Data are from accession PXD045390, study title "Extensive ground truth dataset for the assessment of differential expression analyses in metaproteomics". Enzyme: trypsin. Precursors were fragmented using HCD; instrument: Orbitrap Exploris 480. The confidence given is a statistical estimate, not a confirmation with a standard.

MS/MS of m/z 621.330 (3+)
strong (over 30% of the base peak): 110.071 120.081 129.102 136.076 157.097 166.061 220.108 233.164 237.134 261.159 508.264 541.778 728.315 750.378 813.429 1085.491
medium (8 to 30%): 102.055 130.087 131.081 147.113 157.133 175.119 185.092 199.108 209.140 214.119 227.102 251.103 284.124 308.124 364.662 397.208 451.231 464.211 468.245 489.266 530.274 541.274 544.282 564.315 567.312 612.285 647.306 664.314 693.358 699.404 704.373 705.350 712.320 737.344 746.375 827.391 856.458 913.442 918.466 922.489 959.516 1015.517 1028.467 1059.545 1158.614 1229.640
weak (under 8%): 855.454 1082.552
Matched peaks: 102.055 [immonium E]; 110.071 [immonium H]; 120.081 [immonium F]; 129.102 [y1-H2O]; 130.087 [y1-NH3]; 147.113 [y1]; 209.140 [a2]; 237.134 [b2]; 284.124 [internal PDA]; 397.208 [internal PDAL]; 468.245 [internal PDALA]; 530.274 [y9²⁺]; 567.312 [internal PDALAV]; 704.373 [b7]; 813.429 [y15²⁺]; 922.489 [y8]; 1059.545 [y9]; 1158.614 [y10]; 1229.640 [y11]
Best hit: VHPDALAVHGITDEFLK, probability 0.90
Bond coverage: 6 of 16; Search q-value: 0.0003; Residues whose order the peaks leave open: V1-H2, P3-L6, G10-L16